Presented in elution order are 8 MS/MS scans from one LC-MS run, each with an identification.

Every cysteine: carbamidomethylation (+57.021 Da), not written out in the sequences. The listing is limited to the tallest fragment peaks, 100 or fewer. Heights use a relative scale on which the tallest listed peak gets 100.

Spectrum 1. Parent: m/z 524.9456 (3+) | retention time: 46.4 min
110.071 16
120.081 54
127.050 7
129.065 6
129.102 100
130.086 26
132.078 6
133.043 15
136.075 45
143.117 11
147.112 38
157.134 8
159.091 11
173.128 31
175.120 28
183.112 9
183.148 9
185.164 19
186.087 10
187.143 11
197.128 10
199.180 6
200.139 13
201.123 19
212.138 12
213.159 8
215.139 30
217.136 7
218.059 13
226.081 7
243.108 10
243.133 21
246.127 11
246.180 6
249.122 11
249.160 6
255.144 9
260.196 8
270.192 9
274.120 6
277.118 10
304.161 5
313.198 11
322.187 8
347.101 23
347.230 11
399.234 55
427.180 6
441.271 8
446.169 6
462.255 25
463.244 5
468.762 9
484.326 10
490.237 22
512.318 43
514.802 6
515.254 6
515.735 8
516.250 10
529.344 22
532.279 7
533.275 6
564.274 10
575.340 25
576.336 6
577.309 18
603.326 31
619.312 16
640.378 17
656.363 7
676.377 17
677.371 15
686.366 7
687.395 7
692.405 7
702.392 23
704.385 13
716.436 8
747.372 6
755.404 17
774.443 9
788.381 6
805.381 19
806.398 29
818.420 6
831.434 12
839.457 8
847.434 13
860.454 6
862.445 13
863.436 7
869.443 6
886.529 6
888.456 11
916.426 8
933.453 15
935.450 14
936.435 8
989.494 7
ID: RIELQDNEIDSIK
Certainty: 99%
Error: -0.3 ppm
Order not fixed by the main ion series: R1-I2
Annotated peaks: 129.102 [y1-18], 130.086 [y1-17], 147.112 [y1], 260.196 [y2], 270.192 [b2], 347.230 [y3], 399.234 [b3], 462.255 [y4], 484.326 [a4], 512.318 [b4], 575.340 [y5], 640.378 [b5], 686.366 [y6-18], 704.385 [y6], 755.404 [b6], 818.420 [y7], 869.443 [b7], 916.426 [y8-17], 933.453 [y8]
Probably mixed in: CGEVIWER/2 at m/z 524.75, with 175.120 [y1], 218.059 [b2], 304.161 [y2], 347.101 [b3], 446.169 [b4], 490.237 [y3], 603.326 [y4], 702.392 [y5], 831.434 [y6], 888.456 [y7]

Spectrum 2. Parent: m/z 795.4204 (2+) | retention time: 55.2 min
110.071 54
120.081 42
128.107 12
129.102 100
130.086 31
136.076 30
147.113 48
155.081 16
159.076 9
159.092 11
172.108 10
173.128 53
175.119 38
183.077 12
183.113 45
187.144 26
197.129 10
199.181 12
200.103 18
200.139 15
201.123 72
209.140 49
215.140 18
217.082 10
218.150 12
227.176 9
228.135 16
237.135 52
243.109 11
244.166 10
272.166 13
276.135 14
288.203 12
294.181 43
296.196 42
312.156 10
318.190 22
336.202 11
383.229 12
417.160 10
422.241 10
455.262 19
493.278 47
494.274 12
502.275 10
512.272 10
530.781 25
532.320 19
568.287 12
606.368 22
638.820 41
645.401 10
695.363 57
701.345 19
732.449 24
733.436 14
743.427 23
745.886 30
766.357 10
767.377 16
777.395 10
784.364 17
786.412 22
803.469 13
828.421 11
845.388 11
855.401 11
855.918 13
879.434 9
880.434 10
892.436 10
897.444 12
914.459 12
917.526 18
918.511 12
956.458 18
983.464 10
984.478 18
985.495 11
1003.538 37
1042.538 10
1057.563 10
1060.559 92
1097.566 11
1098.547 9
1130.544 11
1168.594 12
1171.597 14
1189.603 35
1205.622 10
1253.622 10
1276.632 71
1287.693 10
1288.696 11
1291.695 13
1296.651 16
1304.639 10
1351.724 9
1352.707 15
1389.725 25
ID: VTLSEGPYHIAQFK
Certainty: 99%
Error: +0.8 ppm
Order not fixed by the main ion series: P7-Y8
Annotated peaks: 110.071 [Imm-H], 120.081 [Imm-F], 129.102 [y1-18], 130.086 [y1-17], 136.076 [Imm-Y], 147.113 [y1], 155.081 [int. GP], 172.108 [int. AQ-28], 173.128 [a2], 183.113 [b2-18], 187.144 [int. TL-28], 197.129 [int. TL-18], 200.103 [int. AQ], 201.123 [b2], 215.140 [int. TL], 217.082 [int. SE], 276.135 [int. QF], 294.181 [y2], 296.196 [b3-18], 383.229 [b4-18], 422.241 [y3], 493.278 [y4], 502.275 [y8(2+)], 512.272 [b5-18], 530.781 [y9(2+)], 606.368 [y5], 638.820 [y11(2+)], 695.363 [y12(2+)], 743.427 [y6], 745.886 [y13(2+)], 786.412 [precursor-18(2+)], 984.478 [b9], 1003.538 [y8], 1060.559 [y9], 1097.566 [b10], 1168.594 [b11], 1171.597 [y10-18], 1189.603 [y10], 1276.632 [y11], 1296.651 [b12], 1389.725 [y12]

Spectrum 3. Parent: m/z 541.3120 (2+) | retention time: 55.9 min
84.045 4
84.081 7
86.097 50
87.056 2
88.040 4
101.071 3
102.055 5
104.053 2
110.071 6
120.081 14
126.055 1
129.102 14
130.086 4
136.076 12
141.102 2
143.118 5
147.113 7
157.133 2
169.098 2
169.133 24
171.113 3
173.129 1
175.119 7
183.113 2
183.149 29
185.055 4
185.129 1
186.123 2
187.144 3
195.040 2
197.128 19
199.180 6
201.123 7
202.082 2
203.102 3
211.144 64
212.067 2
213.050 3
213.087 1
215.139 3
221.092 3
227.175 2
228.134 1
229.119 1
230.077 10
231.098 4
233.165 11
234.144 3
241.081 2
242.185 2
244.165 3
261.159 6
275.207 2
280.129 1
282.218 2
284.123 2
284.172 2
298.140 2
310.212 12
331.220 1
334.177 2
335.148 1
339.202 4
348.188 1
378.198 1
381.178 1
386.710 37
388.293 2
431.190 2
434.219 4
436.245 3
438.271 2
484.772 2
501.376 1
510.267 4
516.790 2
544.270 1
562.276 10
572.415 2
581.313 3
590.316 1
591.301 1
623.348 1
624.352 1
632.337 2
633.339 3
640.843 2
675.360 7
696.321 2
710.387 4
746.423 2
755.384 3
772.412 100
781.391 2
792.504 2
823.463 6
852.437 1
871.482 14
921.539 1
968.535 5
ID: LPVPLQVCR
Certainty: 99%
Error: -1.8 ppm
Order not fixed by the main ion series: none
Annotated peaks: 84.045 [Imm-Q-17], 86.097 [Imm-L/I], 101.071 [Imm-Q], 169.133 [int. PV-28], 175.119 [y1], 183.149 [a2], 197.128 [int. PV], 211.144 [b2], 228.134 [int. QV], 282.218 [a3], 310.212 [b3], 335.148 [y2], 339.202 [int. PLQ], 378.198 [y6-17(2+)], 386.710 [y6(2+)], 434.219 [y3], 436.245 [y7(2+)], 438.271 [int. VPLQ], 484.772 [y8(2+)], 562.276 [y4], 675.360 [y5], 755.384 [y6-17], 772.412 [y6], 871.482 [y7], 968.535 [y8]

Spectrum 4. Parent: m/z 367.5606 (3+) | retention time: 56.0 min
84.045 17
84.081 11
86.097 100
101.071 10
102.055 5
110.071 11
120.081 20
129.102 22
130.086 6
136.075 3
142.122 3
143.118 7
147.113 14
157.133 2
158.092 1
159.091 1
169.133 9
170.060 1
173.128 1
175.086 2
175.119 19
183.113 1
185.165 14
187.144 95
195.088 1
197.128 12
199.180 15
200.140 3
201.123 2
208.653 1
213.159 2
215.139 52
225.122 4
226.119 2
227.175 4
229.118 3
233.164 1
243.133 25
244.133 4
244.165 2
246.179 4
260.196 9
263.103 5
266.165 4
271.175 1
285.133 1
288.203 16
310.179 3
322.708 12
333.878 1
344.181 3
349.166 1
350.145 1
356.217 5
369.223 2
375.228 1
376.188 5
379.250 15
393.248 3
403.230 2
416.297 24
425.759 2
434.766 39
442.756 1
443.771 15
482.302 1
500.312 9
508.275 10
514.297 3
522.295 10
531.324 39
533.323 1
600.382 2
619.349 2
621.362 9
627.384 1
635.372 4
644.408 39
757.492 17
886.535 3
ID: TLELLDKIR
Certainty: 99%
Error: -0.1 ppm
Order not fixed by the main ion series: none
Annotated peaks: 84.045 [Imm-E-18], 84.081 [Imm-K-17], 86.097 [Imm-L/I], 102.055 [Imm-E], 158.092 [y1-17], 175.119 [y1], 187.144 [a2], 197.128 [b2-18], 199.180 [int. LL-28], 200.140 [y3-17(2+)], 201.123 [int. LD-28], 208.653 [y3(2+)], 215.139 [b2], 225.122 [int. LE-18], 227.175 [int. LL], 229.118 [int. LD], 243.133 [int. LE], 266.165 [y4(2+)], 271.175 [y2-17], 288.203 [y2], 322.708 [y5(2+)], 333.878 [y8(3+)], 344.181 [b3], 356.217 [int. LEL], 379.250 [y6(2+)], 416.297 [y3], 434.766 [y7-18(2+)], 443.771 [y7(2+)], 500.312 [y8(2+)], 514.297 [y4-17], 531.324 [y4], 627.384 [y5-17], 644.408 [y5], 757.492 [y6], 886.535 [y7]

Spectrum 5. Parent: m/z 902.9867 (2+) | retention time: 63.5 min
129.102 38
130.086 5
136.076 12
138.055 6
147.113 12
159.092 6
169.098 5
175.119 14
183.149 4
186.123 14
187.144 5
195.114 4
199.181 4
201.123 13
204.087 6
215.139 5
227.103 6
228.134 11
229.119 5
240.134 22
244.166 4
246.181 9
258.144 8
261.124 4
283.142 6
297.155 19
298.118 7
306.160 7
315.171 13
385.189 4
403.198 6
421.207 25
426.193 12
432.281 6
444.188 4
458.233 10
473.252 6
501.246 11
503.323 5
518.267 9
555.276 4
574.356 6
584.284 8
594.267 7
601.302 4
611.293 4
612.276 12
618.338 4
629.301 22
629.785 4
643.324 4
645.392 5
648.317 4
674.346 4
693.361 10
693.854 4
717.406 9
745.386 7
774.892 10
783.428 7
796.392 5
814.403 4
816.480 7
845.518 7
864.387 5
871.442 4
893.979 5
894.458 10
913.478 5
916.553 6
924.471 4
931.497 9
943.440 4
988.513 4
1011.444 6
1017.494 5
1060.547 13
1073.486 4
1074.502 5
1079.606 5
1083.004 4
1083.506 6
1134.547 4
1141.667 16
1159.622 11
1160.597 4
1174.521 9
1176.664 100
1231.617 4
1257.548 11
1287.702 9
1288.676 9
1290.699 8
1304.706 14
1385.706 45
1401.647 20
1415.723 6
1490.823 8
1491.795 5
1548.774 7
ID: GKEWQPYASLAAASVVK
Certainty: 99%
Error: +3.8 ppm
Order not fixed by the main ion series: G1-K2, S9-L10, S14-V15
Annotated peaks: 129.102 [y1-18], 130.086 [y1-17], 136.076 [Imm-Y], 147.113 [y1], 159.092 [Imm-W], 169.098 [b2-17], 186.123 [b2], 240.134 [int. ASV-18], 246.181 [y2], 258.144 [int. ASV], 297.155 [b3-18], 315.171 [b3], 432.281 [y4], 444.188 [int. EWQ], 473.252 [a4], 501.246 [b4], 503.323 [y5], 574.356 [y6], 611.293 [b5-18], 612.276 [b5-17], 629.301 [b5], 643.324 [b12-17(2+)], 645.392 [y7], 845.518 [y9], 893.979 [precursor-18(2+)], 894.458 [precursor-17(2+)], 916.553 [y10], 943.440 [b8-17], 1079.606 [y11], 1159.622 [y12-17], 1176.664 [y12], 1231.617 [b11], 1287.702 [y13-17], 1304.706 [y13], 1490.823 [y14]

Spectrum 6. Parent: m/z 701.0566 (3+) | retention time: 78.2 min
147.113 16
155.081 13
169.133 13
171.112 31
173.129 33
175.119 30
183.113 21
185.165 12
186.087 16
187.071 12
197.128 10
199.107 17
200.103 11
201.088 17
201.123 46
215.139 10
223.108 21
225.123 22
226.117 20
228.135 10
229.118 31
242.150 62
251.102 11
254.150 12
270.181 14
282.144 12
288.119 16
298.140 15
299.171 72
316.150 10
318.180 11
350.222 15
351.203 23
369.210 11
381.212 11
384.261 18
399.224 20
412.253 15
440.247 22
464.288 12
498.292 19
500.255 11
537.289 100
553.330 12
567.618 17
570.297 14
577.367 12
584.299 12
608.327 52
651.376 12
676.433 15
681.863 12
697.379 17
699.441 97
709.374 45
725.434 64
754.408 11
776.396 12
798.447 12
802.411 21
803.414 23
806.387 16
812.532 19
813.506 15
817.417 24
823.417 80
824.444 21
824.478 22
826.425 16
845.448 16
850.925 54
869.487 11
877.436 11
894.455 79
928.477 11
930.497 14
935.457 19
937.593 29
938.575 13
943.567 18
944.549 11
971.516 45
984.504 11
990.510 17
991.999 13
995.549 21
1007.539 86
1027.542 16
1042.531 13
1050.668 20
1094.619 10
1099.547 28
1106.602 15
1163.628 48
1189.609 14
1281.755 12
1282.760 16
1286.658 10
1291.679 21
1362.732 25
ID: IQGIVEVAQGVLANTAPAGHR
Certainty: 99%
Error: +1.9 ppm
Order not fixed by the main ion series: I1-Q2, V5-V7, P17-H20
Annotated peaks: 175.119 [y1], 225.123 [b2-17], 226.117 [int. PAG], 242.150 [b2], 270.181 [int. GIV], 282.144 [b3-17], 299.171 [b3], 384.261 [a4], 399.224 [int. GIVE], 412.253 [b4], 537.289 [y5], 608.327 [y6], 681.863 [y14(2+)], 709.374 [y7], 806.387 [y8-17], 823.417 [y8], 845.448 [y17(2+)], 877.436 [y9-17], 894.455 [y9], 930.497 [y19(2+)], 990.510 [y10-17], 995.549 [b10], 1007.539 [y10], 1094.619 [b11], 1106.602 [y11], 1163.628 [y12], 1291.679 [y13], 1362.732 [y14]
Probably mixed in: LGFAGNKEPQLMIPSAIAIK/3 at m/z 700.06, with 147.113 [y1], 171.112 [b2], 318.180 [b3], 699.441 [y7], 817.417 [b8], 943.567 [y9], 1042.531 [b10], 1281.755 [y12], 1286.658 [b12]

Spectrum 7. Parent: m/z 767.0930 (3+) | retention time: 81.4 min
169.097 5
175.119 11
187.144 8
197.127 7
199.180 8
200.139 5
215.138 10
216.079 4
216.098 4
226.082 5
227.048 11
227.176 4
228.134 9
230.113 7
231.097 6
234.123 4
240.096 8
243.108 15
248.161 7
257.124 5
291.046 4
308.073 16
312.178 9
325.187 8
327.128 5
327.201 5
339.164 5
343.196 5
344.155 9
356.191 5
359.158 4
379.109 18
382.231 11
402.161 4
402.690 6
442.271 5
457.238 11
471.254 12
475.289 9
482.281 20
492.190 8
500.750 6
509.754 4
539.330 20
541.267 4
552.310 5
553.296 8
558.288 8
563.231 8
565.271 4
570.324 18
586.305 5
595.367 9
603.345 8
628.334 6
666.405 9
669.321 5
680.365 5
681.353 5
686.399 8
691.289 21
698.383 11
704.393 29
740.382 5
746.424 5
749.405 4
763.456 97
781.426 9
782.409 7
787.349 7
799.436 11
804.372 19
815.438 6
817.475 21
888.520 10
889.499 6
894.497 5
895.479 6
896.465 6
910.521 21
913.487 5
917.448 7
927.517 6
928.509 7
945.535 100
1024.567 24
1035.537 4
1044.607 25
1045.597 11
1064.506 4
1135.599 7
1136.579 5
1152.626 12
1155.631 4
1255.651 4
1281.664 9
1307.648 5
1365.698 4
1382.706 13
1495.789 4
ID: LTQQVQTLTNQVGALTQNLTK
Certainty: 99%
Error: +1.2 ppm
Order not fixed by the main ion series: L1-T2, L8-Q11, N18-L19, T20-K21
Annotated peaks: 187.144 [a2], 197.127 [b2-18], 215.138 [b2], 228.134 [int. VGA], 248.161 [y2], 325.187 [b3-18], 343.196 [b3], 344.155 [int. TNQ], 356.191 [int. QQV], 457.238 [int. TQQV], 471.254 [b4], 475.289 [y4], 552.310 [b5-18], 553.296 [b5-17], 570.324 [b5], 603.345 [y5], 680.365 [b6-18], 681.353 [b6-17], 698.383 [b6], 704.393 [y6], 781.426 [b7-18], 782.409 [b7-17], 799.436 [b7], 817.475 [y7], 888.520 [y8], 894.497 [b8-18], 895.479 [b8-17], 927.517 [y9-18], 928.509 [y9-17], 945.535 [y9], 1044.607 [y10], 1155.631 [y11-17], 1255.651 [b11]
Probably mixed in: CM[+15.9949]ALAQLLTEQNFPAIGIHR/3 at m/z 767.06, with 175.119 [y1], 308.073 [b2], 312.178 [y2], 379.109 [b3], 482.281 [y4], 563.231 [b5], 595.367 [y5], 666.405 [y6], 691.289 [b6], 763.456 [y7], 804.372 [b7], 910.521 [y8], 1024.567 [y9], 1152.626 [y10], 1281.664 [y11]

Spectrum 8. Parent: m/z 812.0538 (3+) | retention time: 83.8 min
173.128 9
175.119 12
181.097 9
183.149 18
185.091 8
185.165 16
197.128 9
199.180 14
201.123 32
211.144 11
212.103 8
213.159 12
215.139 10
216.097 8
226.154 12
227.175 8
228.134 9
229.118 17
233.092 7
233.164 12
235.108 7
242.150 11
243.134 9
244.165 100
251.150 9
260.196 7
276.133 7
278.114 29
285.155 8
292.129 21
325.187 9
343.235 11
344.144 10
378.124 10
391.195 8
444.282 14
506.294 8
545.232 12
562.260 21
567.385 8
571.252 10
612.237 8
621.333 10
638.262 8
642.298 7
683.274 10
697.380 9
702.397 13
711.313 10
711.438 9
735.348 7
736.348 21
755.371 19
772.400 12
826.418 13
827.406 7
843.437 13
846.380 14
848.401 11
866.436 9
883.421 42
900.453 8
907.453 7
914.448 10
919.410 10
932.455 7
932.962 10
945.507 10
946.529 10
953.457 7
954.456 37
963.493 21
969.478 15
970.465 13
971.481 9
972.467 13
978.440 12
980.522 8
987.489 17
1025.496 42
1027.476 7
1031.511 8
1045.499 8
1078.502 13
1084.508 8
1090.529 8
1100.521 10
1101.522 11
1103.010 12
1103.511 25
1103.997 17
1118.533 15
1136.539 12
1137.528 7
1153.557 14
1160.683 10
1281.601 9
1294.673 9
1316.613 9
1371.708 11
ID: YNLGNPIAGSMYQAAFDDYVPK
Certainty: 99%
Error: +3.5 ppm
Order not fixed by the main ion series: Y1-N2, G4-N5, P6-I7, P21-K22
Annotated peaks: 183.149 [int. PI-28], 197.128 [int. VP], 211.144 [int. PI], 212.103 [int. NP], 216.097 [int. AGS], 226.154 [y2-18], 228.134 [int. NL], 242.150 [int. IAG], 244.165 [y2], 278.114 [b2], 285.155 [int. NLG], 292.129 [int. YQ], 325.187 [int. NPI], 343.235 [y3], 391.195 [b3], 506.294 [y4], 545.232 [b5-17], 562.260 [b5], 621.333 [y5], 642.298 [b6-17], 736.348 [y6], 755.371 [b7-17], 772.400 [b7], 826.418 [b8-17], 843.437 [b8], 883.421 [y7], 900.453 [b9], 954.456 [y8], 969.478 [b10-18], 970.465 [b10-17], 987.489 [b10], 1025.496 [y9], 1090.529 [a11], 1100.521 [b11-18], 1101.522 [b11-17], 1118.533 [b11], 1136.539 [y10-17], 1153.557 [y10], 1281.601 [b12], 1316.613 [y11]

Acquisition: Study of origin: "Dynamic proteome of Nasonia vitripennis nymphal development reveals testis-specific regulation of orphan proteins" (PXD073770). The sample material stems from Nasonia vitripennis. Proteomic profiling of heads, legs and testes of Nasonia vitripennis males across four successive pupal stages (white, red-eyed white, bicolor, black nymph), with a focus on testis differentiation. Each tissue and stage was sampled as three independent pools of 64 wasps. The enzyme used for digestion was trypsin. The measurements were made on Q Exactive HF.